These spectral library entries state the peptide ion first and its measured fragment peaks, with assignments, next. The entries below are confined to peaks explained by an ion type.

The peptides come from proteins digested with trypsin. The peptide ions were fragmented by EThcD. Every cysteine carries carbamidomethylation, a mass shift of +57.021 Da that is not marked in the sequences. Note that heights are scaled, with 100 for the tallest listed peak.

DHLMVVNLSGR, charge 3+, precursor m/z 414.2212
273.652: 28 y5^2
319.172: 73 y3
348.181: 26 b6^2
432.257: 51 y4
497.218: 30 b4
546.299: 100 y5
628.339: 27 y6-17
629.347: 33 z6
695.357: 24 b6
809.397: 66 b7
826.423: 73 c7
939.506: 46 c8
972.539: 48 z9
1026.539: 29 c9
1083.559: 35 c10
Conf.: high, 99%